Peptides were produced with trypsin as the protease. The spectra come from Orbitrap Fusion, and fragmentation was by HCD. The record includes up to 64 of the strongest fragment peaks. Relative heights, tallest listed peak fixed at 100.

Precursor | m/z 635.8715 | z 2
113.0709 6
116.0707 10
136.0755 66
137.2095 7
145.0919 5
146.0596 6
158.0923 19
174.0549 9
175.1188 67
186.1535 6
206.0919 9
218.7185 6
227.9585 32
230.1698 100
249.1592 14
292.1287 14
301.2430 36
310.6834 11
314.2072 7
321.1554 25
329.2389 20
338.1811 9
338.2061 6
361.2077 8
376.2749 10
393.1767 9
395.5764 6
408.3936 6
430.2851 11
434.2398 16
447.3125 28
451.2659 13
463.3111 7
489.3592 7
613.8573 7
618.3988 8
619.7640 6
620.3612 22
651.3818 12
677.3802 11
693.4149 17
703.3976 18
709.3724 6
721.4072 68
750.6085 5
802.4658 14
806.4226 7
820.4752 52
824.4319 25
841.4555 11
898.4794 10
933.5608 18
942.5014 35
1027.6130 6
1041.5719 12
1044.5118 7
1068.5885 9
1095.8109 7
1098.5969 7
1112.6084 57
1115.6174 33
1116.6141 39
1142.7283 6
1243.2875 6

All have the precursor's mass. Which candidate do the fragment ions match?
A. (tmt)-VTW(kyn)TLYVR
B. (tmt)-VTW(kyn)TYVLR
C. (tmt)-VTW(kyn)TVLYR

Best fit: C
Series b and y, matched ions: 8 for A, 8 for B and 12 for C.

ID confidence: 90%
Fragment annotation:
mz,ion
136.0755,Y immonium
158.0923,y1-NH3
175.1188,y1
230.1698,whole tag
292.1287,int TW(kyn)
301.2430,a1
314.2072,int TVL
321.1554,y2-NH3
329.2389,b1
338.1811,y2
393.1767,int TW(kyn)T
430.2851,b2
434.2398,y3-NH3
451.2659,y3
620.3612,b3
651.3818,y5
693.4149,a4
703.3976,b4-H2O
721.4072,b4
802.4658,b5-H2O
820.4752,b5
824.4319,y6-NH3
841.4555,y6
933.5608,b6
942.5014,y7